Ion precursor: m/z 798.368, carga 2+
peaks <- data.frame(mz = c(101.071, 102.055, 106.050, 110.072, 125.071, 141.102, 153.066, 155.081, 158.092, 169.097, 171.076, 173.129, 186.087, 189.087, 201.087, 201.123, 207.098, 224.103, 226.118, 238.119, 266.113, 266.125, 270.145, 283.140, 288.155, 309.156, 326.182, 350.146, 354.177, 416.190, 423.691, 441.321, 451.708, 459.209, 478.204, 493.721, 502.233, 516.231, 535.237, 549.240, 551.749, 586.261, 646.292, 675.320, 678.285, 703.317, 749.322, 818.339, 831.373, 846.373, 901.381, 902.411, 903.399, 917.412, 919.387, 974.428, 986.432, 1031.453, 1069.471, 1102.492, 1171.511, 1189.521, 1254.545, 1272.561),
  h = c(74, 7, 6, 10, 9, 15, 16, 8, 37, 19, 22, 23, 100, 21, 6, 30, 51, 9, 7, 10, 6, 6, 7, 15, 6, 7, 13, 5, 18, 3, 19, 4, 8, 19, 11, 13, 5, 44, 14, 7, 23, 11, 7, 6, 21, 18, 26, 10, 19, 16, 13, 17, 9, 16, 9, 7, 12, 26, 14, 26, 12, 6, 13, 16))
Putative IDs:
* (+57.02)-AGPAPDHQAEASTVTS [leaning, 70%]
Precursor neutral mass: 1594.721 Da
Annotation:
ion	m/z
a1	101.071
imm. E	102.055
y1	106.050
imm. H	110.072
PA-CO internal	141.102
GP internal	155.081
a2	158.092
PA internal	169.097
TV-CO internal	173.129
b2	186.087
y2-H2O	189.087
AE internal	201.087
TV internal	201.123
y2	207.098
GPA internal	226.118
HQ internal	266.125
b3	283.140
y3-H2O	288.155
a4	326.182
PDH internal	350.146
b4	354.177
b8++	416.190
b9++	451.708
PDHQ internal	478.204
b10++	516.231
PDHQA internal	549.240
b11++	551.749
b12-H2O++	586.261
PAPDHQ internal	646.292
a7	675.320
PDHQAE internal	678.285
b7	703.317
b8	831.373
b9	902.411
b10	1031.453
b11	1102.492
b12-H2O	1171.511
b12	1189.521
b13-H2O	1272.561

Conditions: The material is from Rattus norvegicus. Scent marks, urine or clitoral gland extracts diluted in 25 mM ammonium bicarbonate, in-solution trypsin digestion; nanoLC C18 (50 cm) 3-40% acetonitrile gradient, Q Exactive or Q Exactive HF, DDA top-10 HCD, label-free quantification. The sample: method: nanoLC-MS/MS, data-dependent acquisition, label-free. Proteins were proteolysed with trypsin.